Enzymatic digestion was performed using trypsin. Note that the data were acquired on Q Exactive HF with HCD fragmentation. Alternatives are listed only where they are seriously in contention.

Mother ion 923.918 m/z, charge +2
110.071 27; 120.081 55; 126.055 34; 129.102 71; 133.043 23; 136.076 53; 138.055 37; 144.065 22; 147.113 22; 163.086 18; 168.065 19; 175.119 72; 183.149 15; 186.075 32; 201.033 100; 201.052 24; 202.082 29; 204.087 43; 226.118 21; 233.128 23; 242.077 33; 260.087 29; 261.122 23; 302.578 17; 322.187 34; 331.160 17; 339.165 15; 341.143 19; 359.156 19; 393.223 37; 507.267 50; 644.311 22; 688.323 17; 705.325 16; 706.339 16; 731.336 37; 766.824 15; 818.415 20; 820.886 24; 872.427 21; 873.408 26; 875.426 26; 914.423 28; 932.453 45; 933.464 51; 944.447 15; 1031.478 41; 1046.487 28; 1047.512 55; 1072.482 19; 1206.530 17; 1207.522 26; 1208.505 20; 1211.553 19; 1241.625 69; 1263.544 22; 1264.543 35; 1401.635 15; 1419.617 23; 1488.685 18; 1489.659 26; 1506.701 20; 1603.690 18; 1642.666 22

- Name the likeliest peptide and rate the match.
  1) DSGVSC[Carbamidomethyl]PISAGQTYNYK [very high, 99%]

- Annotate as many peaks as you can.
  147.113 is y1, 688.323 is y5, 873.408 is y7, 944.447 is y8, 1031.478 is y9, 1241.625 is y11, 1401.635 is y12, 1488.685 is y13, 260.087 is b3, 359.156 is b4, 129.102 is y1-H2O, 242.077 is b3-H2O, 341.143 is b4-H2O, 331.160 is a4, 133.043 is imm C(cam), 136.076 is imm Y

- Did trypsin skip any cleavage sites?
  Missed sites: 0.

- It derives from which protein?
  MD-2-related lipid-recognition domain-containing protein (GEV33_011342, A0A8J6H455), residues 90 to 106.

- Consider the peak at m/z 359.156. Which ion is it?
  You are looking at b4 at m/z 359.156, which corresponds to the first 4 residues (DSGV), charge 1+.